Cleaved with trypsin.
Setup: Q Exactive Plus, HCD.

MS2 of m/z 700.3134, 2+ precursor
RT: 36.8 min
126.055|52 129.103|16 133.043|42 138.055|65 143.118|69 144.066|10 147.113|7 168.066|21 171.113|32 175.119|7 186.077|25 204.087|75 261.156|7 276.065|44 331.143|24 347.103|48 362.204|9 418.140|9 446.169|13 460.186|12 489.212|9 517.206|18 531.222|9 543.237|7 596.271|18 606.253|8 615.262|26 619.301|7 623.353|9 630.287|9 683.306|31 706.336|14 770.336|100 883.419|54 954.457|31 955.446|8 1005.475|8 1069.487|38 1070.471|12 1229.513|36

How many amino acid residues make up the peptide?
13 residues in total.

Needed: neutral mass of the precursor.
1398.612 Da. Working: subtract the proton mass 1.00728 from the m/z, then multiply by 2.

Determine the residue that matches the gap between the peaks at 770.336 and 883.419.
A gap of 113.083 fits leucine or isoleucine (L/I), residue mass 113.084.

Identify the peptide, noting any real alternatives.
- AVC[Carbamidomethyl]DALSSSM[Oxidation]TNK, probability 99%

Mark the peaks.
147.113 [y1]; 261.156 [y2]; 362.204 [y3]; 596.271 [y5]; 683.306 [y6]; 770.336 [y7]; 883.419 [y8]; 954.457 [y9]; 1069.487 [y10]; 1229.513 [y11]; 615.262 [y11^2]; 171.113 [b2]; 331.143 [b3]; 446.169 [b4]; 517.206 [b5]; 630.287 [b6]; 129.103 [y1-H2O]; 619.301 [y6-CH4SO]; 706.336 [y7-CH4SO]; 606.253 [y11-H2O^2]; 143.118 [a2]; 489.212 [a5]; 276.065 [int. C[Carbamidomethyl]D]; 347.103 [int. C[Carbamidomethyl]DA]; 460.186 [int. C[Carbamidomethyl]DAL]; 133.043 [Imm-C(cam)]

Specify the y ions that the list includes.
y1, y2, y3, y5, y6, y7, y8, y9, y10 and y11.

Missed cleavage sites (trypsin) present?
Zero missed sites.

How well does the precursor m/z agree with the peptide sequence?
Using the theoretical m/z of 700.3132, one obtains an error of +0.2 ppm.

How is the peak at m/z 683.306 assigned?
Ion y6 is the peak at m/z 683.306: the last 6 residues (SSMTNK), charge 1+.